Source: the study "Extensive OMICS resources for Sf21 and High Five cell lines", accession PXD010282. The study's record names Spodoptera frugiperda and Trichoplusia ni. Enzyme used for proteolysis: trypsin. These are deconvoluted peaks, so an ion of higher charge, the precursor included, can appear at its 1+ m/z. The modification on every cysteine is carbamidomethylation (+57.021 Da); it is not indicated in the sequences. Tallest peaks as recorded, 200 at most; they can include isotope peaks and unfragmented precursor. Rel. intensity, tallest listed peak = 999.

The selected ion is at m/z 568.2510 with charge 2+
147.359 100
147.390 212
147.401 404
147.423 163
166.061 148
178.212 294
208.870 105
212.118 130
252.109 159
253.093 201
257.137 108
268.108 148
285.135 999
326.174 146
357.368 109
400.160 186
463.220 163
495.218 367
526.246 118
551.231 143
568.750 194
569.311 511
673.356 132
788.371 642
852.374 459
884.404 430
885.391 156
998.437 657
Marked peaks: 252.109 (b2); 884.404 (y7); 998.437 (y8)
Candidate sequences:
#1 HNTFSNEMR: 90%
Chemical formula: C46H70N16O16S | Mass error: -0.2 ppm | Taxon: Trichoplusia ni | Order taken from the database: T3-R9